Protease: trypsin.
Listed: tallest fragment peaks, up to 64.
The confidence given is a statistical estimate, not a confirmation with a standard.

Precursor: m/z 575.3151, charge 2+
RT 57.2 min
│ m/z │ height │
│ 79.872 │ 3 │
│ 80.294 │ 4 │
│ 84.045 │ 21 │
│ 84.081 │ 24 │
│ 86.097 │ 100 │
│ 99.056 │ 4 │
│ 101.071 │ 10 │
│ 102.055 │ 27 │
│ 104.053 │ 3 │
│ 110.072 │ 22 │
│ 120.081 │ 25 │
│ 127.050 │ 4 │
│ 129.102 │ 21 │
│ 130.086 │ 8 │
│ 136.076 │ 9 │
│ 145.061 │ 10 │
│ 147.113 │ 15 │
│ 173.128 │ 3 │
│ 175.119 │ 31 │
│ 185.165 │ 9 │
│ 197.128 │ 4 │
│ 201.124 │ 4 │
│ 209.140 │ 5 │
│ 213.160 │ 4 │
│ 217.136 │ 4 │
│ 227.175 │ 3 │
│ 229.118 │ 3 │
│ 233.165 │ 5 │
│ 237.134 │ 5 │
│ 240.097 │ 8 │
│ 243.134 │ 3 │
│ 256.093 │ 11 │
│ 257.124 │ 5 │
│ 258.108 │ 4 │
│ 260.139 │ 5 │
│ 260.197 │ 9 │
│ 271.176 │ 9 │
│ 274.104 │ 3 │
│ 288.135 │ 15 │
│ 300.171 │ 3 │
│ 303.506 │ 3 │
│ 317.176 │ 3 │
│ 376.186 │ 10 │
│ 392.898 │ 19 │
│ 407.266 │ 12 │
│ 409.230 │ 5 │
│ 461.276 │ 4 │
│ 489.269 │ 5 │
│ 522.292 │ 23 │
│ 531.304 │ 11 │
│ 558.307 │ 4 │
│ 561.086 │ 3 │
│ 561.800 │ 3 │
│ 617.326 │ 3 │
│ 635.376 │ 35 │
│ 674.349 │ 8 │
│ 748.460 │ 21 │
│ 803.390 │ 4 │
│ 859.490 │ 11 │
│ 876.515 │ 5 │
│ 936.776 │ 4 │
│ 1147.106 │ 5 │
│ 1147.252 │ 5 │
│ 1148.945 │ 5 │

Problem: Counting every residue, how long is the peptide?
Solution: It contains 10 residues.

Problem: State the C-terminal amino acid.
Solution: Lysine, written K.

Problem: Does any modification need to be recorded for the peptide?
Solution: Modifications to report: none.

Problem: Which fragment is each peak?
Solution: 147.113 (y1 +K), 260.197 (y2 +I), 407.266 (y3 +F), 522.292 (y4 +D), 635.376 (y5 +I), 748.460 (y6 +I), 876.515 (y7 +Q), 145.061 (b2 +GS), 274.104 (b3 +E), 129.102 (y1-H2O), 130.086 (y1-NH3), 859.490 (y7-NH3), 127.050 (b2-H2O), 256.093 (b3-H2O), 201.124 (ID-CO internal), 227.175 (II internal), 229.118 (ID internal), 240.097 (EQ-H2O internal), 258.108 (EQ internal), 376.186 (IDF internal), 489.269 (IIDF internal), 84.045 (E-H2O immonium), 84.081 (K-NH3 immonium), 86.097 (L/I immonium), 101.071 (Q immonium), 102.055 (E immonium), 120.081 (F immonium)

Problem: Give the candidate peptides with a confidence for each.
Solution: GSEQIIDFIK
Chance of being right: 90%
Alternative assignments: none in contention

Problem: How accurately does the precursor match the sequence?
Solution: The mass error is +6.9 ppm, as the calculated m/z is 575.3111.

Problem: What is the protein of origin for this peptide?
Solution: VWFA domain-containing protein (A0A5K4F679), residues 556 to 565; the same sequence is also encoded elsewhere (other genes: 2).

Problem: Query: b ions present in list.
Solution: b2 and b3.